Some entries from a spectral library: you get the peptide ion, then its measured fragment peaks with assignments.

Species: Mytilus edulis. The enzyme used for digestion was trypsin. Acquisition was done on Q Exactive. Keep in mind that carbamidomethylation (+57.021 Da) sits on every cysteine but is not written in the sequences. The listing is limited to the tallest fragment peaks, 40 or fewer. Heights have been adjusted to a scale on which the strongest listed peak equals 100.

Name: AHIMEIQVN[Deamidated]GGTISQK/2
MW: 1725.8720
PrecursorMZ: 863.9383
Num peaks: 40
129.102 76 y1-H2O
130.086 16 y1-NH3
147.112 19 y1
159.091 14
192.076 19
209.103 100 b2
213.086 29
218.150 46
226.118 16
244.128 16
251.150 13 internal HI
284.124 32
322.186 66 b3
328.113 18
342.127 12
362.202 22 y3
412.219 35
425.168 8
430.230 92 internal TISQ
540.317 23
582.269 33 b5
591.348 14
642.307 44
690.377 41 y7
695.353 16 b6
771.331 14
805.405 41 y8
817.432 10
823.411 20 b7
904.472 14 y9
961.443 15
1032.516 7
1118.543 16
1129.438 15
1134.483 15
1247.566 19
1405.707 21 y13
1459.649 16
1472.581 7
1518.785 16 y14
Chance of being right: 99%

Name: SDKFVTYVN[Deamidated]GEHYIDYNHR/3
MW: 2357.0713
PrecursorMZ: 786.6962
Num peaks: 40
171.112 17
175.118 26 y1
219.148 16 internal FV-CO
226.117 32
237.122 36 internal TY-CO
247.143 15 internal FV
265.116 24 internal TY
313.150 20 b3-H2O
324.129 14 internal GEH
331.159 17 b3
346.175 16
426.220 16 y3
450.232 14 a4
460.217 43 b4-H2O
478.228 73 b4
559.259 28 y8²⁺
577.299 22 b5
589.281 100 y4
652.291 37 y10²⁺
701.290 21 y11-NH3²⁺
704.308 69 y5
709.805 57 y11²⁺
759.338 34 y12²⁺
817.391 88 y6
840.870 15 y13²⁺
841.380 21 y13²⁺ M+1
876.462 21
891.394 33 y14²⁺
940.931 16 y15²⁺
941.431 22 y15²⁺ M+1
976.494 27
977.510 34
980.454 95 y7
1117.509 37 y8
1140.576 20
1227.607 20
1303.572 30 y10
1401.632 34
1418.602 84 y11
1517.668 20 y12
Chance of being right: 99%